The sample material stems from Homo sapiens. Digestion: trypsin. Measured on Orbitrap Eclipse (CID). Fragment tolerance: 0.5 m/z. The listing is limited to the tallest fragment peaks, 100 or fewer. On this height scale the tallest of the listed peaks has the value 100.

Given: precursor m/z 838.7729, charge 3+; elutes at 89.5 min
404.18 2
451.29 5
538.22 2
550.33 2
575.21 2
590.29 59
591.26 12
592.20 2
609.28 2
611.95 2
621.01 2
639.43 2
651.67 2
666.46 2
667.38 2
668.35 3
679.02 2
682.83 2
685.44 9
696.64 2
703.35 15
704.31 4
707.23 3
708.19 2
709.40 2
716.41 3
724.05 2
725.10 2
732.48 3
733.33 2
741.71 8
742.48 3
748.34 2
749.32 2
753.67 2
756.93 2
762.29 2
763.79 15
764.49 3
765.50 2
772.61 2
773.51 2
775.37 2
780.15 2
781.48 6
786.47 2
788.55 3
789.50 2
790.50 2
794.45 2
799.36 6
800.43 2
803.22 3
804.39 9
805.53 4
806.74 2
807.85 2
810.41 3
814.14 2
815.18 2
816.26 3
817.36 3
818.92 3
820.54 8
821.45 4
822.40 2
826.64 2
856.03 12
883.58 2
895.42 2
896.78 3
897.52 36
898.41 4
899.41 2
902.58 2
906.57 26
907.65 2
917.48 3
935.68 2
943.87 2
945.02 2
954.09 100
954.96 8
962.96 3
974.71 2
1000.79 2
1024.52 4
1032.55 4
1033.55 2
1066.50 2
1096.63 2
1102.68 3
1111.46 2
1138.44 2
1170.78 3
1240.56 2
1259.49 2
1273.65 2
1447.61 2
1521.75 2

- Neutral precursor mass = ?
  Evaluating 3 × (m/z − 1.00728) gives 2513.297 Da.

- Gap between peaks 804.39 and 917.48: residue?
  The residue matching the gap of 113.09 is leucine or isoleucine (L/I), residue mass 113.08.

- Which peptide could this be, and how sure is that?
  (+304.21)-VLTNYESEELDLTLPGNFR
Estimated probability: 0.99

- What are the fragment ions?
  954.09,b14-H2O^2+
590.29,y5
897.52,b13-H2O^2+
906.57,b13^2+
703.35,y6
591.26,y5 isotope
856.03,b12^2+
685.44,b9^2+
804.39,y7
799.36,b11^2+
805.53,y7 isotope
1032.55,y9
1024.52,b6
704.31,y6 isotope
962.96,b14^2+
732.48,b4
917.48,y8
810.41,y14^2+
786.47,y7-H2O
404.18,b1
1033.55,y9 isotope